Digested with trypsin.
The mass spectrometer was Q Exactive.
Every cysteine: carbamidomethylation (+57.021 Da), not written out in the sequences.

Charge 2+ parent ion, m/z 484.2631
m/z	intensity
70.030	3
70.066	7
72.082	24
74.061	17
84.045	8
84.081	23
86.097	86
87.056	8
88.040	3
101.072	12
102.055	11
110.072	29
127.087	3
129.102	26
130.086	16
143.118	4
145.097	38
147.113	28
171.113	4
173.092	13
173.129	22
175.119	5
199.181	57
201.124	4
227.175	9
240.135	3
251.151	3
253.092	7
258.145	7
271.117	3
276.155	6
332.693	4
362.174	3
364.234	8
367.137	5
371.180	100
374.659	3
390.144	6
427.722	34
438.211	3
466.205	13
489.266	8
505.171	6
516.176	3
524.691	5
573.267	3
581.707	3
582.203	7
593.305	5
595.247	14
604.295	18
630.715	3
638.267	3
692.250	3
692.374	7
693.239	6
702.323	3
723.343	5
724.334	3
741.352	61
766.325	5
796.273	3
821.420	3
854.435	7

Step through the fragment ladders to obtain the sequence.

The precursor has m/z 484.2631 and charge 2+, which gives a neutral mass of 966.512 Da.

With water plus a proton (19.018) as the starting point, the y ladder from the C-terminus reads:
y1 147.113: +128.095 = K
y2 276.155: +129.042 = E
y4 489.266: +213.111 = a mass that would fit G + R, or N + V
y5 604.295: +115.029 = D
y6 741.352: +137.057 = H
y7 854.435: +113.083 = L/I
Last y ion to MH+: 113.08 = L/I

b-ion ladder, read starting at the N-terminus, from a single proton (1.007):
b2 227.175: +226.168 = a mass that would fit L/I + L/I
b3 364.234: +137.059 = H
b5 593.305: +229.071 = a mass that would fit D + N
b6 692.374: +99.069 = V
b7 821.420: +129.046 = E
Last b -> MH+ - H2O (whole peptide): 128.09 = K

Across the two ladders, b 593.305 to the complement of y 489.266: 114.04 = N

The peptide matched here is IIHDNVEK; its mass is calculated as 966.513 Da. The masses do not tell L from I, so that choice is not read from the ladders.

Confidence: 99%
Labelled peaks:
371.180  y_6^2
86.097  imm L/I
741.352  y_6
199.181  a_2
427.722  y_7^2
110.072  imm H
147.113  y_1
129.102  y_1-18
72.082  imm V
84.081  imm K-17
604.295  y_5
130.086  y_1-17
466.205  internal HDNV
102.055  imm E
227.175  b_2
87.056  imm N
489.266  y_4
84.045  imm E-18
364.234  b_3
854.435  y_7
253.092  internal HD
258.145  y_2-18
692.374  b_6
276.155  y_2
593.305  b_5
367.137  internal HDN
723.343  y_6-18
724.334  y_6-17
821.420  b_7
240.135  b_4^2
362.174  y_6-18^2
251.151  internal IH
88.040  imm D